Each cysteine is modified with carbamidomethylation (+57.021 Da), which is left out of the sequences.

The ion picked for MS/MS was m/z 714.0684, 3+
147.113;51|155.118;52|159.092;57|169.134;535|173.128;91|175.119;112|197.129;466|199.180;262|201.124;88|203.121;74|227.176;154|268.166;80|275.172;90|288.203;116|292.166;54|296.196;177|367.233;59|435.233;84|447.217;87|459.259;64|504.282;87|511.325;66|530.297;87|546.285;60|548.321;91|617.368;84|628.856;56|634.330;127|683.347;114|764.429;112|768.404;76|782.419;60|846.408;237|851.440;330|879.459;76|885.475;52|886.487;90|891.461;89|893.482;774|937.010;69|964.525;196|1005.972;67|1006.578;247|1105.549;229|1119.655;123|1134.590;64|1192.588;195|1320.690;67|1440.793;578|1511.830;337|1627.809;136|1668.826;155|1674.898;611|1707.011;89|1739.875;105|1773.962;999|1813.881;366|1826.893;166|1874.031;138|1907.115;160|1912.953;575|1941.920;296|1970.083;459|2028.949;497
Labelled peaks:
y1+ 147.11
b3+ 268.17
y3+ 275.17
int. PVV 296.20
b4+ 367.23
int. PSHI 435.23
y5+ 447.22
int. PVVY 459.26
int. PVVYA 530.30
y6+ 546.29
int. PSHII 548.32
y12++ 628.86
y7+ 683.35
y9+ 893.48
y18++ 937.01
y10+ 1006.58
y11+ 1119.66
y14+ 1440.79
y15+ 1511.83
y16+ 1674.90
y17+ 1773.96
y19+ 1970.08
Best match: GLPVVYAPSHIIPIHVGDAGK, high
PTMs: none
Calculated mass: 2139.1841 Da
Explained intensity: 43%
From protein: 5-aminolevulinate synthase (NEMVEDRAFT_v1g90289, A7RQQ4)
Residues: 416-436
Species: Nematostella vectensis
Precursor neutral mass: 2139.183 Da
Order not fixed by the main ion series: G1-L2, P8-S9, P13-I14, G17-D18, A19-G20

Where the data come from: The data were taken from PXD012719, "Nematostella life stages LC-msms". Organism of origin: Nematostella vectensis. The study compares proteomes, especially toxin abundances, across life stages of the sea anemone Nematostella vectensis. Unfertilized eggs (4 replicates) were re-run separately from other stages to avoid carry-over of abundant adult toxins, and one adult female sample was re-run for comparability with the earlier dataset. Proteolysis was carried out with trypsin. MS instrument: Q Exactive. These are deconvoluted peaks, so an ion of higher charge, the precursor included, can appear at its 1+ m/z.